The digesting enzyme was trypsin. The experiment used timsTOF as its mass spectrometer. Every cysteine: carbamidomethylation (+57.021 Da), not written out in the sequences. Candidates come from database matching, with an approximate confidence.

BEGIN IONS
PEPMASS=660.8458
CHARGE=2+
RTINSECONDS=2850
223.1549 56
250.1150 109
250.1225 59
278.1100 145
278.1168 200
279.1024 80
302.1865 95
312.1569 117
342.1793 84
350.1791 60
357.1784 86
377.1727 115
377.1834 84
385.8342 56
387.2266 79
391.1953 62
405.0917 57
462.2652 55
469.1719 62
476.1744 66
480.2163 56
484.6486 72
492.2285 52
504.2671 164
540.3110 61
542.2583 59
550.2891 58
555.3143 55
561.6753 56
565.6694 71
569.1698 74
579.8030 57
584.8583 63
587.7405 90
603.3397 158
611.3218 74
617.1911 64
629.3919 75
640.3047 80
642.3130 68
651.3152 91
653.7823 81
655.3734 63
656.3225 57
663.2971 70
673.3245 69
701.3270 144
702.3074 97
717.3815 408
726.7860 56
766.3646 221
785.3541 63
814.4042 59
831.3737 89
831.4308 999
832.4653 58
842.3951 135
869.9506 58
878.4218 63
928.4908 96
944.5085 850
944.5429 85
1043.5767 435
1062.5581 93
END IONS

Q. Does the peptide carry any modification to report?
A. No, nothing to report.

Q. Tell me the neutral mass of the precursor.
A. 1319.677 Da, found by subtracting 1.00728 from the m/z and multiplying the difference by 2.

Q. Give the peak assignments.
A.
504.27 → y4
603.34 → y5 +V
717.38 → y6 +N
831.43 → y7 +N
944.51 → y8 +L
1043.58 → y9 +V
278.12 → b2 +YN
377.18 → b3 +V
814.40 → y7-NH3
701.33 → b6-NH3
250.12 → a2

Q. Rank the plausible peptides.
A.
  YNVLNNVETVR, probability 0.99

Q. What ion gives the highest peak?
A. m/z 831.4308 is assigned as y7, that is, the last 7 residues (NNVETVR), charge 1+.

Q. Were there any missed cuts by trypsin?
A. The peptide contains none.

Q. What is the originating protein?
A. Phospholipase A2 (PLA2G4F, F1MNU5), residues 817 to 827.